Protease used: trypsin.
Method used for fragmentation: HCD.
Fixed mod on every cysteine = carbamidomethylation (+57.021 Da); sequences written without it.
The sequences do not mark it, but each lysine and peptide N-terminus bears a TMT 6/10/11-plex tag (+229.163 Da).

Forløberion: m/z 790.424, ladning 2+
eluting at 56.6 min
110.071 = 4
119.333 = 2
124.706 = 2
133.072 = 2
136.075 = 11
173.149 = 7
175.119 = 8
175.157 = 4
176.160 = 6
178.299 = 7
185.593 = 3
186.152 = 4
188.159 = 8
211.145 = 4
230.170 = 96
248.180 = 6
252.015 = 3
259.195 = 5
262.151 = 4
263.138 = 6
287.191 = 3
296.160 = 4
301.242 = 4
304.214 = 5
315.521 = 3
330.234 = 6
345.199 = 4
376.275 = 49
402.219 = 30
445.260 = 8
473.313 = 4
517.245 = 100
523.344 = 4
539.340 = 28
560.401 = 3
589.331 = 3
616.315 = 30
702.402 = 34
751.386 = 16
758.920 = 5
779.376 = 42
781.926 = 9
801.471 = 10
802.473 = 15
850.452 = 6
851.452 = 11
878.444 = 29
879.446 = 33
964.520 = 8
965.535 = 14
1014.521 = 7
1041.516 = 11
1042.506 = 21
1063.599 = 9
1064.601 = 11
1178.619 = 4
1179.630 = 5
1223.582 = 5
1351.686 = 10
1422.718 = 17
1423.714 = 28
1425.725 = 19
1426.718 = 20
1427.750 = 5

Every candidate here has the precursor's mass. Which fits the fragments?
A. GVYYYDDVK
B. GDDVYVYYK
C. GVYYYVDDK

B. The matched b and y ions number 2 for A, 13 for B and 2 for C.

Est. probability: 99%
Peak assignments: imm Y (136.075), whole tag (230.170), a1 (259.195), internal VY (263.138), b1 (287.191), y1 (376.275), b2 (402.219), b3 (517.245), y2 (539.340), b4 (616.315), y3 (702.402), a5 (751.386), b5 (779.376), y4 (801.471), a6 (850.452), b6 (878.444), b7 (1041.516), y6 (1063.599), y6 isotope (1064.601), y7 (1178.619), y7 isotope (1179.630)